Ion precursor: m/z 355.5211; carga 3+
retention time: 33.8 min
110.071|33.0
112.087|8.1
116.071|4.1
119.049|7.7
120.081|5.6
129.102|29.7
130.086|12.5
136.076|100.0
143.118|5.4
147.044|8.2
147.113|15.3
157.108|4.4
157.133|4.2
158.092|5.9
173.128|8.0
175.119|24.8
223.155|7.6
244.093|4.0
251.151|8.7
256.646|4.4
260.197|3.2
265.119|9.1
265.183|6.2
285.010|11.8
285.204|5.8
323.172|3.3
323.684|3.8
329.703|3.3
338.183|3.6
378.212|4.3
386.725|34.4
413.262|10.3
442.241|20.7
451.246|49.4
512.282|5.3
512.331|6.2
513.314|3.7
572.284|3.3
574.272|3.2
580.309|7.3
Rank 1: YENEVVRR
Assignment confidence: confident
PTMs: none
Theoretical neutral mass: 1063.5411 Da
Matched intensity: 58%
Bonds covered: 5 of 7
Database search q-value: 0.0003
Order not shown by the fragments: V5-R7
Fragment annotation:
m/z 136.076: immonium Y
m/z 451.246: y7^2
m/z 386.725: y6^2
m/z 175.119: y1
m/z 442.241: y7-H2O^2
m/z 413.262: y3-NH3
m/z 265.119: a2
m/z 112.087: immonium R-NH3
m/z 512.331: y4-NH3
m/z 265.183: y4^2
m/z 158.092: y1-NH3
m/z 157.108: y1-H2O
m/z 378.212: y6-NH3^2
m/z 244.093: int(EN)
m/z 329.703: y5^2

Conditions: Cleaved with trypsin. Peptides were fragmented with HCD and the spectra were recorded on Orbitrap Exploris 480.